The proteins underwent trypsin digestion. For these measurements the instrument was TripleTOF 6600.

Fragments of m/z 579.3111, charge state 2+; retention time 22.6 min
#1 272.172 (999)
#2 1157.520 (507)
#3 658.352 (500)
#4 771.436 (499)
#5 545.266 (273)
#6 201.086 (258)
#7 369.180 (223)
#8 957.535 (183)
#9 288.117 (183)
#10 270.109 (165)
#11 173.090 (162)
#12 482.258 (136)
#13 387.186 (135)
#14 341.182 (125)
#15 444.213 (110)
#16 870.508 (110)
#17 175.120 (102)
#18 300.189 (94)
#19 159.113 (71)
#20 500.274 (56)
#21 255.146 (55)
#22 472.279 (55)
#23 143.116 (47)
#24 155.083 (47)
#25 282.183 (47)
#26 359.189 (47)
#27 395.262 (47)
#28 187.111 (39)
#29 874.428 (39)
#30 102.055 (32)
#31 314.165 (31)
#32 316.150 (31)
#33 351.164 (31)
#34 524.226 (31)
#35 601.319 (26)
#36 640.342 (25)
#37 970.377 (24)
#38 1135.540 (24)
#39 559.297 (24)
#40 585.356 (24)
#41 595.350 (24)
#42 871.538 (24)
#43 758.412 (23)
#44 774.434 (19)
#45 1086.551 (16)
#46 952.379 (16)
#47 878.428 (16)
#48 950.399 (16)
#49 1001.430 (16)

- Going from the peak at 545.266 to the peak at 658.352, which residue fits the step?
  A residue mass of 113.084, that of leucine or isoleucine (L/I), matches the observed gap of 113.086.

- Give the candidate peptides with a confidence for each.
  AESVILTGDPR
Confidence: 99%

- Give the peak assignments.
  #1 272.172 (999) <y2>
#2 1157.520 (507) <?>
#3 658.352 (500) <y6>
#4 771.436 (499) <b8>
#5 545.266 (273) <y5>
#6 201.086 (258) <b2>
#7 369.180 (223) <b4-H2O>
#8 957.535 (183) <y9>
#9 288.117 (183) <b3>
#10 270.109 (165) <b3-H2O>
#11 173.090 (162) <a2>
#12 482.258 (136) <b5-H2O>
#13 387.186 (135) <b4>
#14 341.182 (125) <?>
#15 444.213 (110) <y4>
#16 870.508 (110) <y8>
#17 175.120 (102) <y1>
#18 300.189 (94) <int SVI>
#19 159.113 (71) <?>
#20 500.274 (56) <b5>
#21 255.146 (55) <y2-NH3>
#22 472.279 (55) <a5>
#23 143.116 (47) <?>
#24 155.083 (47) <?>
#25 282.183 (47) <int SVI-H2O>
#26 359.189 (47) <a4>
#27 395.262 (47) <?>
#28 187.111 (39) <?>
#29 874.428 (39) <?>
#30 102.055 (32) <imm. E>
#31 314.165 (31) <?>
#32 316.150 (31) <int ESV>
#33 351.164 (31) <?>
#34 524.226 (31) <?>
#35 601.319 (26) <?>
#36 640.342 (25) <y6-H2O>
#37 970.377 (24) <?>
#38 1135.540 (24) <?>
#39 559.297 (24) <?>
#40 585.356 (24) <?>
#41 595.350 (24) <b6-H2O>
#42 871.538 (24) <?>
#43 758.412 (23) <?>
#44 774.434 (19) <?>
#45 1086.551 (16) <?>
#46 952.379 (16) <?>
#47 878.428 (16) <?>
#48 950.399 (16) <?>
#49 1001.430 (16) <?>